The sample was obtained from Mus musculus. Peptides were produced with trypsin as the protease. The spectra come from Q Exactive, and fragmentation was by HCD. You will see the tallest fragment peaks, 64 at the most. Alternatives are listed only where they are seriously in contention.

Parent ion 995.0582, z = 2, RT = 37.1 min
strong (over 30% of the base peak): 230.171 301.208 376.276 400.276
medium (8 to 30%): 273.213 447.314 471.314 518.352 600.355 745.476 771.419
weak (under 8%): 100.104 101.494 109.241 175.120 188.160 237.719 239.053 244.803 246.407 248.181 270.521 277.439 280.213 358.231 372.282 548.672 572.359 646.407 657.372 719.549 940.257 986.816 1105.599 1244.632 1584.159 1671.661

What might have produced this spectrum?
[TMT6plex]-AVAQ[Deamidated]GNLSSADVQAAK[TMT6plex]
Probability: 0.99

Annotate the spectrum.
230.171 cleaved tag | 273.213 a1 | 301.208 b1 | 372.282 a2 | 376.276 y1 | 400.276 b2 | 447.314 y2 | 471.314 b3 | 518.352 y3 | 572.359 a4 | 600.355 b4 | 646.407 y4 | 657.372 b5 | 745.476 y5 | 771.419 b6 | 1105.599 y9 | 1244.632 b11